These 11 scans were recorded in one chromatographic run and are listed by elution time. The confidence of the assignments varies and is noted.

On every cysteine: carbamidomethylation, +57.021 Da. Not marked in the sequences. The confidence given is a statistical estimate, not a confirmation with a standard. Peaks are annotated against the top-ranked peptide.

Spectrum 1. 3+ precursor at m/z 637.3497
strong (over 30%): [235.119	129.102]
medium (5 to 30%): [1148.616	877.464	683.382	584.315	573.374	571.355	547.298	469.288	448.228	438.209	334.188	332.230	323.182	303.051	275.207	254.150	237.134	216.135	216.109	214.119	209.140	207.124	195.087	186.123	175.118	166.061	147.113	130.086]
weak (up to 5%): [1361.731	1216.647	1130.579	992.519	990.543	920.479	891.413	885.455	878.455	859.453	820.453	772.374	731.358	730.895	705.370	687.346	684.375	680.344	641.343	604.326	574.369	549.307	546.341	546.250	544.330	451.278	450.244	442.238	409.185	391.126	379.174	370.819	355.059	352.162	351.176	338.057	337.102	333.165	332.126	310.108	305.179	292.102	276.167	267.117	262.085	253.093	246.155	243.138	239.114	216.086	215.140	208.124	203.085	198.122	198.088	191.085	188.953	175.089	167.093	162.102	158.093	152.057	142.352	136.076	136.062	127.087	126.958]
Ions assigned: -
Sequences that fit: unidentified

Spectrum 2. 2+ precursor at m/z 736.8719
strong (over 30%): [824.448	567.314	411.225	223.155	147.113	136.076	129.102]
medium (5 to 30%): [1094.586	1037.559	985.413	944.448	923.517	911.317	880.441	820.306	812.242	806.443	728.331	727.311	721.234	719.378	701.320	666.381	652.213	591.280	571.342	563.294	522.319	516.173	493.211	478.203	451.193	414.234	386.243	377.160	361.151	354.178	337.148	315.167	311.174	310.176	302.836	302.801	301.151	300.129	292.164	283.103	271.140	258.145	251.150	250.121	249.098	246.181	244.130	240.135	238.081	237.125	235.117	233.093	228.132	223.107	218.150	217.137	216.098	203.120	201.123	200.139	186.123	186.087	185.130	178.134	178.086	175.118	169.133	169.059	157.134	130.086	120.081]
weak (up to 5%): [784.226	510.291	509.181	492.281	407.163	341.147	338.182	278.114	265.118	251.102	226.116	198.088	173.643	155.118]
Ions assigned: -
Sequences that fit: unknown

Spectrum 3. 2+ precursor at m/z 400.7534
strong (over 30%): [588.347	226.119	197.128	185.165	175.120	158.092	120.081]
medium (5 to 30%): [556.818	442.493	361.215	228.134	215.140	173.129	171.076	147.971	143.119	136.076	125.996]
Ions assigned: -
Sequences that fit: unidentified

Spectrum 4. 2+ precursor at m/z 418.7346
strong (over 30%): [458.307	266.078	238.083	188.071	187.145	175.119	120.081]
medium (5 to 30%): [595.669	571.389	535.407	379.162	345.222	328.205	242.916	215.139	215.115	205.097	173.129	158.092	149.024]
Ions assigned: -
Sequences that fit: unassigned

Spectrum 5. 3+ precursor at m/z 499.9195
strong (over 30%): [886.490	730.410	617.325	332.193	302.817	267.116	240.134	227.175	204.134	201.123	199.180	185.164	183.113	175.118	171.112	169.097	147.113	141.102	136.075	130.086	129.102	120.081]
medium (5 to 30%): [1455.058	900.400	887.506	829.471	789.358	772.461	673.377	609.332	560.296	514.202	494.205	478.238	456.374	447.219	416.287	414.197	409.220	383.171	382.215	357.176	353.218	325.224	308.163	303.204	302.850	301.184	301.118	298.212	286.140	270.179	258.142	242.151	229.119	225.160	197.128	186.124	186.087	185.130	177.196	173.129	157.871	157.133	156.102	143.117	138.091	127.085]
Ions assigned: -
Sequences that fit: no confident match

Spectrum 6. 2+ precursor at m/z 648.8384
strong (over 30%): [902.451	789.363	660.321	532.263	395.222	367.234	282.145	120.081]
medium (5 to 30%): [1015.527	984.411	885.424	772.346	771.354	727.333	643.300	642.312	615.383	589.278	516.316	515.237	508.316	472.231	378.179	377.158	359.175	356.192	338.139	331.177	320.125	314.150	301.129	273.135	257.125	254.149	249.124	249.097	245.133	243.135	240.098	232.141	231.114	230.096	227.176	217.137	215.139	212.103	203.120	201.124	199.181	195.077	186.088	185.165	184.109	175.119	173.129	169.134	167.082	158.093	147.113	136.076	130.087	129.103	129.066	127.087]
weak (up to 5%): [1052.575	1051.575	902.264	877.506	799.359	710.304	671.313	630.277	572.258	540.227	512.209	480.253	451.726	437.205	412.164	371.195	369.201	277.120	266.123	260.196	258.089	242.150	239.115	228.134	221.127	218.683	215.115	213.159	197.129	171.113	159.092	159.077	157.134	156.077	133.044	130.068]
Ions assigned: -
Sequences that fit: unidentified

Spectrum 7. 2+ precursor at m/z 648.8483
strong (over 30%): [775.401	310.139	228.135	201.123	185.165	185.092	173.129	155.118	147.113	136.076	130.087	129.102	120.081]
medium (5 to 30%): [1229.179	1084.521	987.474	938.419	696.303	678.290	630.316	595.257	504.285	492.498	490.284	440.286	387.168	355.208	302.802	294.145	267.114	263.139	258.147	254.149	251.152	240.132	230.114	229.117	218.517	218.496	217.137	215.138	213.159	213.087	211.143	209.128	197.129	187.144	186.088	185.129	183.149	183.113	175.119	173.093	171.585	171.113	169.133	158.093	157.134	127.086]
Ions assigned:
147.113 → y1 +K
490.284 → y4 +TLE
775.401 → y7 +PGM
987.474 → y9 +PD
1084.521 → y10 +P
213.159 → b2 +LV
129.102 → y1-H2O
130.087 → y1-NH3
258.147 → y2-H2O
504.285 → b5-H2O
185.165 → a2
310.139 → int(PPD)
387.168 → int(PGMT)
Sequences that fit: {"LVPPDPGMTLEK": "80%"}

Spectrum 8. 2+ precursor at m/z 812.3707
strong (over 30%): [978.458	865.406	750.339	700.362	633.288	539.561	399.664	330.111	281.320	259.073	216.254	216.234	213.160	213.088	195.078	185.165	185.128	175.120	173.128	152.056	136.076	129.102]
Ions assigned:
175.120 → y1 +R
750.339 → y6
978.458 → y8 +LD
213.088 → b2-CH4SO
259.073 → b2-H2O
330.111 → b3-H2O
Sequences that fit: {"EM[+15.9949]AAQVLDSMDLER": "60%"}

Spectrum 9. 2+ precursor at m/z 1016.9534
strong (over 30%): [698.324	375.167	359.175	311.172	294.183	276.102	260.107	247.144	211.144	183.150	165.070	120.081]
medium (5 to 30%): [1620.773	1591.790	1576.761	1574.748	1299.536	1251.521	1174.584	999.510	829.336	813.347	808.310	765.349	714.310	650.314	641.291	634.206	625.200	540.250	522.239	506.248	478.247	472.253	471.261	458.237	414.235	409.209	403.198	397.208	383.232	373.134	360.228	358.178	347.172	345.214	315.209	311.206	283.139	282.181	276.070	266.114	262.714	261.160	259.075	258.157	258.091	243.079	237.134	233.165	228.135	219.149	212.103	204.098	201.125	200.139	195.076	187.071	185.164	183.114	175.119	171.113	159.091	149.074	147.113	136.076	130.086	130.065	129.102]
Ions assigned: -
Sequences that fit: no peptide assigned

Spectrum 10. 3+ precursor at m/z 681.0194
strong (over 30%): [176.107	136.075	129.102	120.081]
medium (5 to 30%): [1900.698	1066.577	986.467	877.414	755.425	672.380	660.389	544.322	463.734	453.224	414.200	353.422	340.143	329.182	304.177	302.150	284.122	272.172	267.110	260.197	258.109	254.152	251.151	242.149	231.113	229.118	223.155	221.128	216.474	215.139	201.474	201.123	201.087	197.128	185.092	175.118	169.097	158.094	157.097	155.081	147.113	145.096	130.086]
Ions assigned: -
Sequences that fit: unidentified

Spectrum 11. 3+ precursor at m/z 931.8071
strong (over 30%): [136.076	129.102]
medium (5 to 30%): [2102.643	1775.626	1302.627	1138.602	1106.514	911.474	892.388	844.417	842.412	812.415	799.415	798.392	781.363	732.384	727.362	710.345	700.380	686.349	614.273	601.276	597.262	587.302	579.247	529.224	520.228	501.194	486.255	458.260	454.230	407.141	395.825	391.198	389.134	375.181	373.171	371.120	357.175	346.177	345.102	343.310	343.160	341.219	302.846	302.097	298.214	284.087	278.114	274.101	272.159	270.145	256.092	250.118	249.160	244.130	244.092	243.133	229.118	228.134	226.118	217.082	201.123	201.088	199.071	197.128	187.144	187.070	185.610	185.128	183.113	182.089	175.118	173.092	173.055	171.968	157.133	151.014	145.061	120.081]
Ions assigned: -
Sequences that fit: none found

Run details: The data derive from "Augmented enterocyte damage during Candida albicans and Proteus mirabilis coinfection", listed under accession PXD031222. Species listed for the study: Candida albicans and Proteus mirabilis HI4320. Pellets were bead-beaten in SDS lysis buffer; supernatants were concentrated on C4 SPE. Proteins were reduced, alkylated, acetone-precipitated and digested with trypsin/LysC. Nano-LC on a 50 cm C18 column, positive ESI, Q Exactive HF data-dependent Top15 HCD, label-free. Sample details: strain: HI4320; medium: KBM cell culture medium; treatment: none (unconditioned medium); time: 5 h. Proteolysis: trypsin. Measurements were performed with Q Exactive HF as the instrument.